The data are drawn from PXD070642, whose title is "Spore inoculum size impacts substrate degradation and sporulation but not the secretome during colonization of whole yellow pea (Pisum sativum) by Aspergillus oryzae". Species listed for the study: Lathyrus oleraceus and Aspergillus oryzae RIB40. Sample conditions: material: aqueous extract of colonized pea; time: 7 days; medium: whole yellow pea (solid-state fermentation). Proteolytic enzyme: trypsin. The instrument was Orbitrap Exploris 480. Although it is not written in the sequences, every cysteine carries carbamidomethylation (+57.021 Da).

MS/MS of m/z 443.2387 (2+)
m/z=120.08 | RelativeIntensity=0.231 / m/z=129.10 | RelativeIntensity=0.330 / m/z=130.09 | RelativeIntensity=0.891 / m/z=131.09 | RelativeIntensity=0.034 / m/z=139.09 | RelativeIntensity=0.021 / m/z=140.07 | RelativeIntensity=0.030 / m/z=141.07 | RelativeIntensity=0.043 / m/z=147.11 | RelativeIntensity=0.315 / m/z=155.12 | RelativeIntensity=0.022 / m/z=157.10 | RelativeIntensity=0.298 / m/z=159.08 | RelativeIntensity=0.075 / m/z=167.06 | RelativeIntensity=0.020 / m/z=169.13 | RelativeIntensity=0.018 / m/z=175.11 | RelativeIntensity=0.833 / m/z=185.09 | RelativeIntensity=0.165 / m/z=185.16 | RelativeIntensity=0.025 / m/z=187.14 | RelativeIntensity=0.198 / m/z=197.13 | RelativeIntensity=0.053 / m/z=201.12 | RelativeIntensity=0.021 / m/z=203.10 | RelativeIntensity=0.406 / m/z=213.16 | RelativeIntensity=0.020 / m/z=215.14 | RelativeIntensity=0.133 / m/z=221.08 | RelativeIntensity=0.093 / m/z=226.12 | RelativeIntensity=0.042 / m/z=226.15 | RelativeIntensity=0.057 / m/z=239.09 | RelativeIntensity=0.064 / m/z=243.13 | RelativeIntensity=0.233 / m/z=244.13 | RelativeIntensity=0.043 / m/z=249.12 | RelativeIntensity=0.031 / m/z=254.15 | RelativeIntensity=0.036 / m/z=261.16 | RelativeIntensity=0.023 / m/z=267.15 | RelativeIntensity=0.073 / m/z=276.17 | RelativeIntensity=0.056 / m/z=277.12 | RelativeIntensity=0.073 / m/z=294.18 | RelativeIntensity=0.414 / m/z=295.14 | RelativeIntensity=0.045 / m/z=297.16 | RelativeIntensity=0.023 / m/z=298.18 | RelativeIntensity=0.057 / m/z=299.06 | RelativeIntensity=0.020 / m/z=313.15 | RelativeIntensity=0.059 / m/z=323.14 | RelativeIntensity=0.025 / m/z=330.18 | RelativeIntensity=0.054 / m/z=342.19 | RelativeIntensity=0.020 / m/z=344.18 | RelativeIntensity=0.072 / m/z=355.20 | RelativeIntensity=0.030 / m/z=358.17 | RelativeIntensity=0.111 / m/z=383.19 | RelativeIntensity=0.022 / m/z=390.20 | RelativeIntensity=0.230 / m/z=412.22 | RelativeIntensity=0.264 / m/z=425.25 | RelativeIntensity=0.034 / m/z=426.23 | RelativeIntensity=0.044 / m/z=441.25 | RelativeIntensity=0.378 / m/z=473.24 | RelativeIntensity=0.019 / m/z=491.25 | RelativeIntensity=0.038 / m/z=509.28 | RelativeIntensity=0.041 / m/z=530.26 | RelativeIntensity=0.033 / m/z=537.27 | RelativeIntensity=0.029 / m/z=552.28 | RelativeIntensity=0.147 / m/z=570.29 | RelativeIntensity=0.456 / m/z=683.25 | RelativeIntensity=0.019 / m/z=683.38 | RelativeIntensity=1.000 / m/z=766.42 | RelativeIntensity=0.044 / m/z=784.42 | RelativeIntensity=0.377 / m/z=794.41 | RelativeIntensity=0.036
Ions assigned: 147.11 [y1 +K]; 294.18 [y2 +F]; 441.25 [y3 +F]; 570.29 [y4 +E]; 683.38 [y5 +L]; 342.19 [y5^2]; 784.42 [y6 +T]; 203.10 [b2 +TT]; 129.10 [y1-18]; 130.09 [y1-17]; 276.17 [y2-18]; 552.28 [y4-18]; 766.42 [y6-18]; 185.09 [b2-18]; 298.18 [b3-18]; 175.11 [a2]; 187.14 [internal TL-28]; 197.13 [internal TL-18]; 215.14 [internal TL]; 243.13 [internal LE]; 249.12 [internal EF-28]; 267.15 [internal FF-28]; 277.12 [internal EF]; 295.14 [internal FF]; 344.18 [internal TLE]; 390.20 [internal LEF]; 491.25 [internal TLEF]; 537.27 [internal LEFF]; 120.08 [immonium F]; 131.09 [y1-17 iso1]
Potential peptides:
* TTLEFFK (0.99)
Calculated monoisotopic mass: 884.4644 Da; Precursor mass error: -1.7 ppm; Explained intensity: 80%; Backbone bonds with an ion: 6 of 6; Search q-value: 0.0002; Organism: Aspergillus oryzae; Observed mass: 884.463 Da; Residues whose order the peaks leave open: none